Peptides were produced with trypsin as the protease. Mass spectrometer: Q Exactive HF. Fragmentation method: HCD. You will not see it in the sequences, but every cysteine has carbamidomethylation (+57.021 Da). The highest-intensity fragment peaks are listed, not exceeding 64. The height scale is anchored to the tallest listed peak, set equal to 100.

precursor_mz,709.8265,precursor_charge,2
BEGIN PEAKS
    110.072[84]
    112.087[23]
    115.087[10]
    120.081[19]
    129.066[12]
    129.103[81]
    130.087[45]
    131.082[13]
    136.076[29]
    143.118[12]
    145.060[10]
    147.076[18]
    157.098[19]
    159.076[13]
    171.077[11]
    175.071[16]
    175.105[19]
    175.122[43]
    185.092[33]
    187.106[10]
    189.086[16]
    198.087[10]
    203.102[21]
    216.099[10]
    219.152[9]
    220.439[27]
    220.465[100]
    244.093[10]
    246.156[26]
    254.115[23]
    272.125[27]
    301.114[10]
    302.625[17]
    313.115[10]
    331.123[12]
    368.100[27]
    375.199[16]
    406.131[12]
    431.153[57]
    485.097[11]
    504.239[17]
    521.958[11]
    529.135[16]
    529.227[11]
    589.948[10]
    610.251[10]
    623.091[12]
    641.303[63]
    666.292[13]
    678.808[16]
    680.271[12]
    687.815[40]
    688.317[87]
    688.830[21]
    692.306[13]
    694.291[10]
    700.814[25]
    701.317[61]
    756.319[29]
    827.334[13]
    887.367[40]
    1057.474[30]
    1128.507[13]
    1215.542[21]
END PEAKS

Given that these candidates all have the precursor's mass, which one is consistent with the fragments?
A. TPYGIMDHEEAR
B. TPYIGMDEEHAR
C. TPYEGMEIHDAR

The answer is TPYGIMDHEEAR, option A. A count of matched b and y ions gives 8 for A, 6 for B and 3 for C.

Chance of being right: 99%
Annotated peaks:
- imm H, 110.072
- imm R-NH3, 112.087
- imm Y, 136.076
- y1+, 175.122
- y2+, 246.156
- y3+, 375.199
- y4+, 504.239
- y5+, 641.303
- prec-H2O++, 700.814
- prec-NH3++, 701.317
- y6+, 756.319
- y7+, 887.367
- y9+, 1057.474